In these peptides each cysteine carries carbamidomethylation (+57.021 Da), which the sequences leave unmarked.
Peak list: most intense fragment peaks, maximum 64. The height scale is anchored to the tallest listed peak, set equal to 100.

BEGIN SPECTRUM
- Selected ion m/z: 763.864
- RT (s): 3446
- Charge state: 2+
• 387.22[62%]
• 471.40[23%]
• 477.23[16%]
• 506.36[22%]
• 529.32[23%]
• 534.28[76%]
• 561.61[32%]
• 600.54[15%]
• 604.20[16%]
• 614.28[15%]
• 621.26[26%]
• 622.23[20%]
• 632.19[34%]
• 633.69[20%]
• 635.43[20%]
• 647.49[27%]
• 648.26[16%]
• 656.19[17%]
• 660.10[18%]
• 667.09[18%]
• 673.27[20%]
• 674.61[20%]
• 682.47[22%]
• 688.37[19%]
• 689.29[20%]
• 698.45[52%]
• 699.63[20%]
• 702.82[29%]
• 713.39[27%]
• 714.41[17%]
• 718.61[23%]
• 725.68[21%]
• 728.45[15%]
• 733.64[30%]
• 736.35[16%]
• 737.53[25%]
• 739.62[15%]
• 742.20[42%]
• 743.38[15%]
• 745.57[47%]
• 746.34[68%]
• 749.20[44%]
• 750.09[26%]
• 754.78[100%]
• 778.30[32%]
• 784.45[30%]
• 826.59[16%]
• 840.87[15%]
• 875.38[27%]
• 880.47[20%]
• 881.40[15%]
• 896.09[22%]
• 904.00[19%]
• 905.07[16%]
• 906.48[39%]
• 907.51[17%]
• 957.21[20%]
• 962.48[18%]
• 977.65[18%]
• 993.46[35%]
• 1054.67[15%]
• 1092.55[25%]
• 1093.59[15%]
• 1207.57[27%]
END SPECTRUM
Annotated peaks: 621.26: y6 | 749.20: y8 +GA | 880.47: y9 +M | 993.46: y10 +L | 778.30: b7 | 906.48: b9 +GA | 1092.55: b11 +SV | 1207.57: b12 +D | 698.45: b14²⁺ +ST | 534.28: y5 or b5 | 754.78: p-H2O²⁺ | 750.09: y8 isotope | 907.51: b9 isotope | 1093.59: b11 isotope
Potential peptides: {"KTGCSLMGASVDSTL": 0.99}
Modified residues: only the fixed ones
Molecular formula: C61H107N17O24S2
Theoretical neutral mass: 1525.7116 Da
Share of listed intensity explained: 32%
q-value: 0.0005
Species: Homo sapiens
Neutral mass: 1525.713 Da

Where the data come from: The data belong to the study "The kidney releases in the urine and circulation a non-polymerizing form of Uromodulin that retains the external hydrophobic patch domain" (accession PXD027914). The sample analysed here came from Homo sapiens. Digested with chymotrypsin. Fragmentation by CID. Fragment m/z values are accurate only to about 0.5.